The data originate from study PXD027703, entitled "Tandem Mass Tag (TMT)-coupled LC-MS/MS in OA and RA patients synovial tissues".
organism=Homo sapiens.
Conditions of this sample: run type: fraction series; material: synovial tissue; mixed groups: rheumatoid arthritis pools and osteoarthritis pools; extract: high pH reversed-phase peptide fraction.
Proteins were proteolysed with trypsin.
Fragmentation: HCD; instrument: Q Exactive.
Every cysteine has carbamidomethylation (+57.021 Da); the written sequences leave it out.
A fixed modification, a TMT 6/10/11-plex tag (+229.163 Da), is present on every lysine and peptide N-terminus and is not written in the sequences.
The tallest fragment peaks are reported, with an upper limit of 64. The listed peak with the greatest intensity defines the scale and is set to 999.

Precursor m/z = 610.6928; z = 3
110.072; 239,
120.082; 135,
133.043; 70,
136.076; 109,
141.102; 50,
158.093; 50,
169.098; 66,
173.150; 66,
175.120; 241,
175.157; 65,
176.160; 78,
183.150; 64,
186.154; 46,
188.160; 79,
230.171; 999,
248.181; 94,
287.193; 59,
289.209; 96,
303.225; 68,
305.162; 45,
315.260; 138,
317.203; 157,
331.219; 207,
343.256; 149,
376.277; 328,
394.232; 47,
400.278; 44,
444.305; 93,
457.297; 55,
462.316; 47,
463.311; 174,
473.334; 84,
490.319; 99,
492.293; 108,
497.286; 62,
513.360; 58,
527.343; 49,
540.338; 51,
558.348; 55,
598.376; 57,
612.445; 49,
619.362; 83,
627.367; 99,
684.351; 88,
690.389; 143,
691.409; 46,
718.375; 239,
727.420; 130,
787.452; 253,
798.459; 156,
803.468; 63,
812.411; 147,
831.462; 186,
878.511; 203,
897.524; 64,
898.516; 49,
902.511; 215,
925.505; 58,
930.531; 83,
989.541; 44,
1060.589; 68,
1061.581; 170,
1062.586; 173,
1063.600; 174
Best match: AGVTCIVLPAENK (0.99)
Modifications: only the fixed ones
Molecular formula: C75[13C]8H142N18[15N]2O23S
Calculated mass: 1829.0487 Da
Backbone bonds with an ion: 9 of 12
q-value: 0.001
Source protein: Lon protease homolog, mitochondrial (LONP1, P36776)
Protein's organism: Homo sapiens
Ion assignments: 376.277 (y1) | 490.319 (y2) | 619.362 (y3) | 787.452 (y5) | 394.232 (y5++) | 457.297 (b3) | 558.348 (b4) | 718.375 (b5) | 831.462 (b6) | 930.531 (b7) | 540.338 (b4-H2O) | 803.468 (a6) | 133.043 (immonium C(cam)) | 230.171 (tag ion)
Probably mixed in: SPIAEAVFR [z=2] - 175.120 (y1) | 492.293 (y4) | 527.343 (b3) | 598.376 (b4) | 727.420 (b5) | 798.459 (b6) | 897.524 (b7) | 902.511 (y8)